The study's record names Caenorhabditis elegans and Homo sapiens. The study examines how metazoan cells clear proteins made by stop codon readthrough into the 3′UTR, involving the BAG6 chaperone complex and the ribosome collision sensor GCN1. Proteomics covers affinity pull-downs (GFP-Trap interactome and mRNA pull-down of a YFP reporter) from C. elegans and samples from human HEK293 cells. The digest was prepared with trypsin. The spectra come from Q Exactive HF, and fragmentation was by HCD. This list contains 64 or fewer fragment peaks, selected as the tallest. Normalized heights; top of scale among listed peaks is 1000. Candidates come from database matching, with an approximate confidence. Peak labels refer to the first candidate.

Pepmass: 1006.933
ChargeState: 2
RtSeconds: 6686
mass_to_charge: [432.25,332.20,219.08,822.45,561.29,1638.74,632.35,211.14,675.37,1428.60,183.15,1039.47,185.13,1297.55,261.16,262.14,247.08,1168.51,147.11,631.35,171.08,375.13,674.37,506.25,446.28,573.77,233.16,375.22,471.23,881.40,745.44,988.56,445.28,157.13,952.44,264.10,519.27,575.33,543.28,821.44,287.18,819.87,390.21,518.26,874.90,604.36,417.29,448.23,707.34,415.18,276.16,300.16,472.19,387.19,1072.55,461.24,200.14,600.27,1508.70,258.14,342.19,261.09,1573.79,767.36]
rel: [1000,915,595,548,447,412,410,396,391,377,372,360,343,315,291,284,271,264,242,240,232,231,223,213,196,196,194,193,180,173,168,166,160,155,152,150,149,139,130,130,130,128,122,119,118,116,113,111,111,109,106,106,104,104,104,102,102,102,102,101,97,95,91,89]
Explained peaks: 147.11 (y1 +K), 276.16 (y2 +E), 506.25 (y4 +TE), 767.36 (y6 +NF), 881.40 (y7 +N), 952.44 (y8 +A), 1039.47 (y9 +S), 1168.51 (y10 +E), 1297.55 (y11 +E), 1428.60 (y12 +M), 1638.74 (y14 +PL), 819.87 (y14++), 247.08 (b2 +DM), 375.13 (b3 +Q), 472.19 (b4 +P), 258.14 (y2-H2O), 387.19 (y3-H2O), 874.90 (y15-H2O++), 219.08 (a2), 342.19 (int(PLM)), 471.23 (int(PLME)), 600.27 (int(PLMEE))
Rank 1: DMQPLMEESANNFTEEK
ID confidence: confident
Elemental formula: C83H129N21O33S2
Theoretical neutral mass: 2011.8503 Da
Cleavages seen: 13 of 16
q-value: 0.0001
Species: Caenorhabditis elegans
Precursor neutral mass: 2011.851 Da
Residues the ladder does not order: D1-M2, N12-F13, T14-E15